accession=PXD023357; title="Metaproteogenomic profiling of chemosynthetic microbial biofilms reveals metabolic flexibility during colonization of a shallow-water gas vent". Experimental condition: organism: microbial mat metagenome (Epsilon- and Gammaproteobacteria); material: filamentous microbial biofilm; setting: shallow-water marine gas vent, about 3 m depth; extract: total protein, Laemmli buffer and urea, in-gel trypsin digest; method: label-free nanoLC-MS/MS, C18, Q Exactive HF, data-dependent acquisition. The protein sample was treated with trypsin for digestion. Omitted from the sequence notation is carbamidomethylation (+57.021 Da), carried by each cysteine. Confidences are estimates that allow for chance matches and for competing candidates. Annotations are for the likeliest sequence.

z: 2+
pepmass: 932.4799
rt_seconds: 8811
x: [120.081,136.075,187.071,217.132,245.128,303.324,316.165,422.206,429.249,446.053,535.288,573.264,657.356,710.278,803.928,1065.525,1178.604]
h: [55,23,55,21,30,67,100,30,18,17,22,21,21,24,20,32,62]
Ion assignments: 422.21 is y3 +M[+15.9949]QK | 535.29 is y4 +I | 1065.53 is y9 | 1178.60 is y10 +L | 803.93 is y14^2+ | 187.07 is b2 +DA | 573.26 is b6 | 217.13 is internal-PF-CO | 245.13 is internal-PF | 316.17 is internal-APF | 429.25 is internal-PFAI | 657.36 is internal-PFAILD | 120.08 is imm(F)
Assignment: DAAPFAILDSINTIM[+15.9949]QK
Conf.: high
Modified residues: oxidation on M15; Calculated mass: 1862.9448 Da; Error: +0.2 ppm; Intensity explained: 79%; Backbone bonds with an ion: 7 of 16; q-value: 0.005; Residues whose order the peaks leave open: D1-A2, P4-A6, D9-T13, M15-K17